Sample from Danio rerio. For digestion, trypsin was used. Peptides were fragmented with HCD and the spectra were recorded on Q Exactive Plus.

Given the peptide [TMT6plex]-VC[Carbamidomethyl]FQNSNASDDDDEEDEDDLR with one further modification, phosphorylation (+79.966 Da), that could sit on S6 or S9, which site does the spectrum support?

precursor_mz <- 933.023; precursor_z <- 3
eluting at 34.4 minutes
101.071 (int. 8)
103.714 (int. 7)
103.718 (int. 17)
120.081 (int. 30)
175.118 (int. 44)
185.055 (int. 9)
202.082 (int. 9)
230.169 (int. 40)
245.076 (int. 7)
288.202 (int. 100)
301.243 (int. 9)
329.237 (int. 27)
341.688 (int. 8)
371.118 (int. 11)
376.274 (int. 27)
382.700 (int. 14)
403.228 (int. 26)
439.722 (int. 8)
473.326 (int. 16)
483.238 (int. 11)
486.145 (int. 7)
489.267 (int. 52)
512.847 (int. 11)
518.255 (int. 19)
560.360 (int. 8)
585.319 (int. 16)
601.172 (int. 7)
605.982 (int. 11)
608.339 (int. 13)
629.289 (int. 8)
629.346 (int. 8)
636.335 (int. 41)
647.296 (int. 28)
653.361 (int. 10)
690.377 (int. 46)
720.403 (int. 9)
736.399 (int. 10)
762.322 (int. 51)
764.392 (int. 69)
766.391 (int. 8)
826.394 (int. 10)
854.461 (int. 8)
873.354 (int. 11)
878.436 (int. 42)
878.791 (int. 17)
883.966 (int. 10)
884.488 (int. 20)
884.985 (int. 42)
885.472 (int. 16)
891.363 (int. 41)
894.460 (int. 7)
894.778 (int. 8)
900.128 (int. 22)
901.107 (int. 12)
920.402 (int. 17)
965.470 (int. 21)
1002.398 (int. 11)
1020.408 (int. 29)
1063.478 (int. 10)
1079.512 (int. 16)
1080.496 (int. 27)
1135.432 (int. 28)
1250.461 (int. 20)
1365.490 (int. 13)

The site of modification is S9; the peptide is [TMT6plex]-VC[Carbamidomethyl]FQNSNAS[Phospho]DDDDEEDEDDLR. Fits S9, not S6: b6 at 965.470 and b7 at 1079.512.

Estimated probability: 99%
Assigned peaks:
101.071  imm Q
120.081  imm F
175.118  y1
202.082  internal-NS
230.169  intact tag
245.076  internal-DE
288.202  y2
301.243  a1
329.237  b1
403.228  y3
489.267  b2
518.255  y4
608.339  a3
629.289  y5-H2O
636.335  b3
647.296  y5
736.399  a4
762.322  y6
764.392  b4
873.354  y7-H2O
878.436  b5
891.363  y7
965.470  b6
1002.398  y8-H2O
1020.408  y8
1079.512  b7
1135.432  y9
1250.461  y10
1365.490  y11